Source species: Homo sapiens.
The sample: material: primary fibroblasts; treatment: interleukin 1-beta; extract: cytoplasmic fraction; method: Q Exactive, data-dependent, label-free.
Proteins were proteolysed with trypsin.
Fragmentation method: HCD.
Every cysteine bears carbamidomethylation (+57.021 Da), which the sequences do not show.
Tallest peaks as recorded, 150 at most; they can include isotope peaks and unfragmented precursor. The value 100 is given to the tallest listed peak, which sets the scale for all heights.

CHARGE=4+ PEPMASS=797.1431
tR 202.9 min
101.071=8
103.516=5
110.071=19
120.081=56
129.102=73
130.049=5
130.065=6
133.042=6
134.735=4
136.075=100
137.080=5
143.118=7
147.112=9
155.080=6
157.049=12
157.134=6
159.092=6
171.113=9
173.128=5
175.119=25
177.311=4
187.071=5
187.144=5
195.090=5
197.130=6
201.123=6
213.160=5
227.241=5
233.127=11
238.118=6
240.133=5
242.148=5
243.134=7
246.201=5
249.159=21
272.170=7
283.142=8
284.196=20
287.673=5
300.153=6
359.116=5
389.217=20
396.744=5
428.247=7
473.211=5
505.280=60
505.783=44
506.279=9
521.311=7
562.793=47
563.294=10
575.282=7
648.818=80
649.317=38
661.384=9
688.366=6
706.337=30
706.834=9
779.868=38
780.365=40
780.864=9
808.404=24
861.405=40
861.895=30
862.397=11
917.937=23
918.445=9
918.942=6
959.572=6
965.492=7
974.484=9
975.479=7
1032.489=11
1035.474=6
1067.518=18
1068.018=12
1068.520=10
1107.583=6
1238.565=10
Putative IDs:
#1 LGLYGCPYKADILYFDGDDAISYRFPR (0.99)
Mods: only the fixed ones; Calculated monoisotopic mass: 3184.5328 Da; Bond coverage: 13 of 26; Neutral mass: 3184.543 Da; Order not shown by the fragments: L1-G2, Y4-K9, A10-D11, G17-D18, A20-F25
Peak assignments:
Imm-F: 120.081
Imm-C(cam): 133.042
Imm-Y: 136.075
Imm-Y isotope: 137.080
a2: 143.118
b2: 171.113
int IS-CO: 173.128
y1: 175.119
int AD: 187.071
int IS: 201.123
y2: 272.170
b3: 284.196
int ADI: 300.153
int PYK: 389.217
int KADI: 428.247
y8²⁺: 505.280
y8²⁺ isotope: 505.783
y9²⁺: 562.793
y9²⁺ isotope: 563.294
int PYKAD: 575.282
y11²⁺: 648.818
y11²⁺ isotope: 649.317
int PYKADI: 688.366
y12²⁺: 706.337
y12²⁺ isotope: 706.834
y13²⁺: 779.868
y13²⁺ isotope: 780.365
y13²⁺ 2nd isotope: 780.864
y6-NH3: 808.404
y14²⁺: 861.405
y15²⁺: 917.937
y15²⁺ isotope: 918.445
y15²⁺ 2nd isotope: 918.942
y16-H2O²⁺: 965.492
y16²⁺: 974.484
y18²⁺: 1067.518
y18²⁺ isotope: 1068.018
y18²⁺ 2nd isotope: 1068.520
b11: 1238.565